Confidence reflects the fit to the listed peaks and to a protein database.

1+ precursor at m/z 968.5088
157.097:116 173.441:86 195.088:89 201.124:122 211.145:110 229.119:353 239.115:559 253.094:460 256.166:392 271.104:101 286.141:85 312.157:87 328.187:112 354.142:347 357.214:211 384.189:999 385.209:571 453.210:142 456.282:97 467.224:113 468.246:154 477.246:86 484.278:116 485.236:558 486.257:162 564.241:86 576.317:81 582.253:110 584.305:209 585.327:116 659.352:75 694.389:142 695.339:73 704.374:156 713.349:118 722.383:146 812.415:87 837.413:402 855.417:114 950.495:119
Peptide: GVVEVTHDL
Est. probability: 0.99
Modified residues: none; Calculated mass: 967.4975 Da; Matched intensity: 83%
Matched peaks:
384.189,y3
385.209,b4
239.115,int TH
485.236,y4
253.094,int HD
837.413,b8
256.166,b3
229.119,y2-H2O
354.142,int THD
357.214,a4
584.305,y5
704.374,b7-H2O
722.383,b7
453.210,int VTHD
694.389,a7
201.124,int VT
950.495,prec-H2O
713.349,y6
585.327,b6
484.278,b5
157.097,b2
467.224,y4-H2O
328.187,int VVE
456.282,a5
812.415,y7
695.339,y6-H2O

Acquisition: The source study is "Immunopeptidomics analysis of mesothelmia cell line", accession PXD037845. The origin of the sample is Homo sapiens. The peptides were measured without protease digestion. The peptides were measured on Orbitrap Fusion.